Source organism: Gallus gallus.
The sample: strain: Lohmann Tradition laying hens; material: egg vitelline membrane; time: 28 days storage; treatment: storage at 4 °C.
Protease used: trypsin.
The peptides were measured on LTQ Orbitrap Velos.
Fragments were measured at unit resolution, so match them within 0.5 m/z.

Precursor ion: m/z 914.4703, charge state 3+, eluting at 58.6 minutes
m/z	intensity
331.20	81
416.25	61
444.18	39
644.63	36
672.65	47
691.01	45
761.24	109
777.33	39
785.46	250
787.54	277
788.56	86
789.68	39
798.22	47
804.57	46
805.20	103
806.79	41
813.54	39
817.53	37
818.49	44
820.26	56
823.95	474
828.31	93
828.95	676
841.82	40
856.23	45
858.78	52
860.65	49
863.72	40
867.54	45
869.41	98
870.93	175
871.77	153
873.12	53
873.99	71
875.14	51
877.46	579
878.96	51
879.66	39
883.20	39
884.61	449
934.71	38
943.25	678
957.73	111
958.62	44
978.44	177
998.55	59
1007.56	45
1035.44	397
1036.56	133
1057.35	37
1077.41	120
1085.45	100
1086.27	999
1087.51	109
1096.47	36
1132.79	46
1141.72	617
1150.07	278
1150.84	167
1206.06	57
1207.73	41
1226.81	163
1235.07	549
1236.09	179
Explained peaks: 331.20 b3, 444.18 b4, 672.65 y12^2, 787.54 y7, 788.56 y7 M+1, 828.31 y15^2, 957.73 b8, 958.62 b8 M+1, 978.44 b17^2, 1035.44 y18^2, 1085.45 y19^2, 1150.07 y20^2, 1235.07 y22^2 or b22^2
Candidate: IC[Carbamidomethyl]GLQTK[Carbamidomethyl]VESPQGLRDDTALNNVR (25%); alternatively IC[Carbamidomethyl]GLQTKVE[Carbamidomethyl]SPQGLRDDTALNNVR (5%); alternatively none of these (70%)
Measured neutral mass: 2740.389 Da